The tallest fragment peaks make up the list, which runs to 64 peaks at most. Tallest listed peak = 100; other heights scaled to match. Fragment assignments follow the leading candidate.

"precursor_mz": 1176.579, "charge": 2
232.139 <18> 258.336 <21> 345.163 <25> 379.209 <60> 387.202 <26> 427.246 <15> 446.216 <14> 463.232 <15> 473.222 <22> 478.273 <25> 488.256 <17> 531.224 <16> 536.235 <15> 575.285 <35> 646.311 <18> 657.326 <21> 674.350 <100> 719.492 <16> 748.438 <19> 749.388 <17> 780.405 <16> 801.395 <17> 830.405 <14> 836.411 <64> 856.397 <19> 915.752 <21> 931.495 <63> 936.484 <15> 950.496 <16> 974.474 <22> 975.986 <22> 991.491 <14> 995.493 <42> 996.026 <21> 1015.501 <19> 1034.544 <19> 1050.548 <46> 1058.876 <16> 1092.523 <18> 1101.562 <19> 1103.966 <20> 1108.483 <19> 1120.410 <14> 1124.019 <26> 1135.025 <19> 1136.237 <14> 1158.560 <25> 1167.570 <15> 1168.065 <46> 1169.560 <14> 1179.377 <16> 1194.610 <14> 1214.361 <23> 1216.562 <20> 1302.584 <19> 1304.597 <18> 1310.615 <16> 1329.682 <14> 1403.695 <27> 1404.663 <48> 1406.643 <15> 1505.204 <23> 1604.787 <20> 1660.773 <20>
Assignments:
232.14 y2
379.21 y3
387.20 b3-H2O
478.27 y4
488.26 b4-H2O
575.29 b5-H2O
674.35 b6-H2O
749.39 b7
780.41 y7
836.41 b8
931.50 b9-H2O
974.47 y19(2+)
995.49 y9
1050.55 b10
1158.56 y10
1167.57 prec-H2O(2+)
1168.07 prec-NH3(2+)
1194.61 b12
1302.58 y12
1660.77 y16
Plausible peptides:
1. [+57.0215]-LSFTSVGSITSGYSQSSQVFGR	75%
Precursor neutral mass: 2351.143 Da

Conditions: Sample origin: Homo sapiens. Recorded for this sample: strain: FreeStyle 293-F; material: cells; treatment: vehicle (DMSO); time: 10 min. Protease: trypsin.